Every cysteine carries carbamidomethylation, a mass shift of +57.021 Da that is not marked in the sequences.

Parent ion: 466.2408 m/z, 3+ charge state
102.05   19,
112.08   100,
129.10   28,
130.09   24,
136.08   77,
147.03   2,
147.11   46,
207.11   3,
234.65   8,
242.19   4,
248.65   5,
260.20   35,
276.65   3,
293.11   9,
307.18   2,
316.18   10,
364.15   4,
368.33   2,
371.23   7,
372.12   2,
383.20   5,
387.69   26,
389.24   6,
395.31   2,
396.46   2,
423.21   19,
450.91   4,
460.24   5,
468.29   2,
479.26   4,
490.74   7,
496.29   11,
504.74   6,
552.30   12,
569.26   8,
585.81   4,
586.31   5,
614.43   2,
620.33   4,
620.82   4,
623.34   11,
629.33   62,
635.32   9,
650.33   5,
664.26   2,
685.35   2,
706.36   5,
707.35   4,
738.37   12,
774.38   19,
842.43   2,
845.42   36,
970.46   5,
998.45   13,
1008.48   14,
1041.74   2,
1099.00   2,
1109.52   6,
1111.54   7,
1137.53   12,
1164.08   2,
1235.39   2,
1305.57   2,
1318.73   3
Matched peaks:
147.11,y1
260.20,y2
389.24,y3
552.30,y4
276.65,y4²⁺
623.34,y5
738.37,y6
585.81,y9²⁺
629.33,y10²⁺
383.20,b3
496.29,b4
248.65,b4²⁺
774.38,b6
387.69,b6²⁺
845.42,b7
423.21,b7²⁺
1008.48,b8
504.74,b8²⁺
1137.53,b9
569.26,b9²⁺
129.10,y1-H2O
130.09,y1-NH3
242.19,y2-H2O
371.23,y3-H2O
620.33,y10-H2O²⁺
620.82,y10-NH3²⁺
479.26,b4-NH3
112.08,a1
468.29,a4
460.24,prec-H2O³⁺
293.11,int YE
364.15,int AYE
102.05,imm. E
136.08,imm. Y
586.31,y9²⁺+i
ID: (ac)-PSRLYDAYELK
Reliability: 99%
PTMs: acetylation on the N-terminus; Chemical formula: C64H97N15O20; Mass error: -2.0 ppm; Protein match: Annexin A5 (ANXA5, P08758); Position in protein: 87-97; Organism: Homo sapiens

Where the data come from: organism=Homo sapiens. The peptides result from digestion with trypsin. Acquired with HCD fragmentation.